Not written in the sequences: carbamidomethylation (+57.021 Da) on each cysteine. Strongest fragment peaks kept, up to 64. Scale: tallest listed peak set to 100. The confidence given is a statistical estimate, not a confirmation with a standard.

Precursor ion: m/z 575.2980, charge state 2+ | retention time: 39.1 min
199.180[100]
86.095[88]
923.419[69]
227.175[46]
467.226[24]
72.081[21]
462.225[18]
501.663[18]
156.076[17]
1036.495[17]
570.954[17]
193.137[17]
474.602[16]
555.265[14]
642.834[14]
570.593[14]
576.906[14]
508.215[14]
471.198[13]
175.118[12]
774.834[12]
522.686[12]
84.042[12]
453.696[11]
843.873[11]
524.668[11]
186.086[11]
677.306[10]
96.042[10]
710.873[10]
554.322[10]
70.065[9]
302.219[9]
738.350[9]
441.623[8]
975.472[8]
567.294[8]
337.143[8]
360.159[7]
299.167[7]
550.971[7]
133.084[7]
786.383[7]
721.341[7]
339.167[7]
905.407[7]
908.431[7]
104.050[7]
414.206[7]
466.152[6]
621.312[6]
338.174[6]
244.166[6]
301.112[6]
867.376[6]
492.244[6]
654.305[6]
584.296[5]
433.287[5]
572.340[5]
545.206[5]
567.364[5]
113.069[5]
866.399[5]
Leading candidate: ILGQDGVEYR [high, 99%]
Molecular formula: C50H80N14O17; Calculated monoisotopic mass: 1148.5826 Da; Precursor error: -1.0 ppm; Backbone bonds with an ion: 7 of 9; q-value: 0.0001; Source protein: Uncharacterized protein (HFX_2239, I3R6R7); Location: 77-86; Organism: Haloferax mediterranei; Neutral mass: 1148.581 Da
Interpreted peaks: a2 = 199.18 | imm L/I = 86.10 | y8 = 923.42 | b2 = 227.18 | y3 = 467.23 | imm V = 72.08 | y9 = 1036.50 | y1 = 175.12 | y8-NH3²⁺ = 453.70 | internal-GQ = 186.09 | y6 = 738.35 | b9 = 975.47 | y8-H2O = 905.41 | internal-GQD = 301.11 | b6 = 584.30 | y7 = 866.40

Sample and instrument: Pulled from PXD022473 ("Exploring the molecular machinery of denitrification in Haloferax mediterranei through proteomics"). The sample comes from Haloferax mediterranei ATCC 33500. Recorded for this sample: strain: R-4 (ATCC 33500); material: membrane fraction (detergent micelles); genotype: wild type; treatment: anaerobic with 50 mM nitrate (denitrifying); time: 6 days anaerobic incubation; medium: 20% salt water with 0.5% yeast extract; extract: Triton X-100 solubilised membrane proteins; method: reversed-phase peptide LC, positive ESI QTOF, Auto MS/MS. The proteins underwent trypsin digestion. Fragmentation = CID.